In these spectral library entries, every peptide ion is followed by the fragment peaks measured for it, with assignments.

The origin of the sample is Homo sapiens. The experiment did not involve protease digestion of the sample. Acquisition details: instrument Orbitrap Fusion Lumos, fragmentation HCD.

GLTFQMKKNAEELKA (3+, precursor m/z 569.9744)
143.118; 1.000 "a2" / 129.102; 0.918 / 769.405; 0.694 "y13++" /
178.254; 0.427 / 718.882; 0.368 "y12++" / 171.113; 0.278 "b2" /
221.128; 0.239 "internal TF-CO" / 178.264; 0.228 / 218.150; 0.220 "y2" /
513.273; 0.187 "y13+++" / 272.160; 0.184 "b3" / 636.838; 0.178 "y11-NH3++" /
563.972; 0.161 "prec-H2O+++" / 725.382; 0.151 / 645.348; 0.133 "y11++" /
724.880; 0.133 / 201.123; 0.110 "y2-NH3" / 254.149; 0.110 "b3-H2O" /
331.233; 0.110 "y3" / 120.081; 0.108 "Imm-F" / 774.401; 0.107 "y7" /
136.076; 0.106 / 581.318; 0.105 "y10++" / 636.344; 0.094 "y11-H2O++" /
377.181; 0.089 "internal TFQ" / 242.186; 0.085 "internal LK" / 761.395; 0.085 /
902.494; 0.083 "y8" / 674.359; 0.080 / 507.599; 0.075 /
944.487; 0.075 / 276.134; 0.074 "internal FQ" / 249.123; 0.073 "internal TF" /
1320.658; 0.073 / 646.835; 0.071 / 479.590; 0.070 "y12+++" /
558.629; 0.069 / 760.399; 0.069 "y13-H2O++" / 660.362; 0.068 "y6" /
173.128; 0.067
Estimated confidence: very strong, 99%

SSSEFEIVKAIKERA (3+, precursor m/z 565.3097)
760.427; 1.000 "y13++" / 178.255; 0.871 / 652.390; 0.545 "y11++" /
147.076; 0.337 "a2" / 175.071; 0.275 "b2" / 178.265; 0.247 /
690.403; 0.235 / 717.411; 0.232 "y12++ isotope" / 716.910; 0.223 "y12++" /
578.855; 0.200 "y10++" / 803.943; 0.191 "y14++" / 129.102; 0.154 /
815.510; 0.146 "y7" / 687.415; 0.145 "y6" / 129.066; 0.122 /
914.577; 0.116 "y8" / 501.283; 0.115 / 120.081; 0.110 "Imm-F" /
244.092; 0.100 "b3-H2O" / 514.335; 0.099 "y9++" / 217.082; 0.096 "internal SE" /
507.288; 0.086 "y13+++" / 503.295; 0.084 "y4" / 707.906; 0.077 "y12-H2O++" /
616.379; 0.074 "y5" / 536.297; 0.073 "y14+++" / 553.300; 0.071 /
457.793; 0.066 "y8++" / 277.118; 0.064 "internal EF" / 460.604; 0.062 /
559.305; 0.058 "prec-H2O+++" / 136.075; 0.055 / 493.193; 0.053 "internal SEFE" /
742.913; 0.050 / 547.300; 0.049 / 408.257; 0.048 "y7++" /
157.061; 0.047 "b2-H2O" / 199.071; 0.046 "internal SE-H2O" / 189.087; 0.046 "internal SE-CO" /
742.413; 0.045
Estimated confidence: very strong, 99%

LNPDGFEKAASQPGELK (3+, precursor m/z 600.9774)
178.256; 1.000 / 787.897; 0.638 "y15++ isotope" / 787.396; 0.592 "y15++" /
543.313; 0.207 "y5" / 525.600; 0.204 "y15+++ isotope" / 228.134; 0.194 "b2" /
525.266; 0.151 "y15+++" / 129.102; 0.144 "y1-H2O" / 681.356; 0.132 "y13++" /
183.112; 0.110 / 211.107; 0.107 "b2-NH3" / 565.332; 0.104 /
738.870; 0.094 "y14++" / 583.294; 0.092 / 434.290; 0.091 /
547.318; 0.087 / 434.253; 0.087 / 758.403; 0.082 "y7" /
900.478; 0.082 "y9" / 583.342; 0.078 / 829.440; 0.075 "y8" /
260.196; 0.069 "y2" / 136.075; 0.061 / 778.892; 0.061 /
200.139; 0.060 "a2" / 1031.478; 0.059 / 120.081; 0.053 "Imm-F" /
178.266; 0.048 / 844.415; 0.043 "y16++" / 1028.570; 0.038 "y10" /
546.218; 0.036 "internal PDGFE" / 416.278; 0.032 / 272.160; 0.031 "y5++" /
213.086; 0.030 / 147.113; 0.030 "y1" / 178.270; 0.029 /
674.309; 0.029 "internal PDGFEK" / 284.123; 0.029 "internal PGE" / 240.133; 0.029 /
517.302; 0.027
Estimated confidence: very strong, 99%

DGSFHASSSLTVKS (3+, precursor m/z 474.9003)
129.102; 1.000 / 178.254; 0.588 / 434.260; 0.490 "y4" /
234.144; 0.464 "y2" / 858.336; 0.219 "b9-H2O" / 178.264; 0.216 /
145.061; 0.206 "a2" / 692.335; 0.204 / 333.213; 0.171 "y3" /
547.344; 0.157 "y5" / 173.055; 0.147 "b2" / 840.326; 0.139 /
876.347; 0.136 "b9" / 173.128; 0.130 "internal SL-CO" / 228.170; 0.122 "internal VK" /
508.772; 0.108 "y10++" / 120.081; 0.105 "Imm-F" / 771.304; 0.089 "b8-H2O" /
702.282; 0.087 "b7" / 615.251; 0.085 "b6" / 879.478; 0.084 "y9" /
544.214; 0.080 "b5" / 634.379; 0.079 "y6" / 625.822; 0.079 "y12++" /
808.442; 0.077 "y8" / 136.076; 0.075 / 201.123; 0.071 "internal SL" /
753.292; 0.065 / 684.274; 0.065 "b7-H2O" / 654.329; 0.060 "y13++" /
372.167; 0.058 "internal SFH" / 789.315; 0.058 "b8" / 133.061; 0.058 /
442.736; 0.057 / 159.076; 0.057 "internal AS" / 582.305; 0.055 "y11++" /
215.138; 0.054 "internal LT" / 822.312; 0.054 / 127.050; 0.053 /
645.325; 0.052 "y13-H2O++"
Estimated confidence: very strong, 99%